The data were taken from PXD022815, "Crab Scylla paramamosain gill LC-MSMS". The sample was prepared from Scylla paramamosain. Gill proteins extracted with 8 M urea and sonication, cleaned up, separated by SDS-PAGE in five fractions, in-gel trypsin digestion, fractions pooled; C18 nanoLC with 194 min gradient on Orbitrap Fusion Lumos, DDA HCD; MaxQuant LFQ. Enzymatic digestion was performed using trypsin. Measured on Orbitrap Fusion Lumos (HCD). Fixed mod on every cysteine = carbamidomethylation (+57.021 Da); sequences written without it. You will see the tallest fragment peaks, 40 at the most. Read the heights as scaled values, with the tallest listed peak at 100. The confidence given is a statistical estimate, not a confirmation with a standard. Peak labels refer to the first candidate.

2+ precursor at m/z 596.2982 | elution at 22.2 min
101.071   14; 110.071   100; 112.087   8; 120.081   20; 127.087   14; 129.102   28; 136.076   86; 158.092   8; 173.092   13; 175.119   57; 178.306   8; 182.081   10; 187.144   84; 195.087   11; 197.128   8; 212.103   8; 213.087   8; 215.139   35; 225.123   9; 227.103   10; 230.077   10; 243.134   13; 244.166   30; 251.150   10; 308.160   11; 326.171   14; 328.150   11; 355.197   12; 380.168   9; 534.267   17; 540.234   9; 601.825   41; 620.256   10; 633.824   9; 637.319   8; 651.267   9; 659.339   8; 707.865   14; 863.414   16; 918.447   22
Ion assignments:
y2	244.17
y5	637.32
y7	863.41
b2	215.14
y1-H2O	129.10
y3-H2O	355.20
b2-H2O	197.13
a2	187.14
internal PET	328.15
internal PETYE	620.26
Y immonium	136.08
Best candidate: TLNPETYEPK
Probability correct: 75%
Precursor neutral mass: 1190.582 Da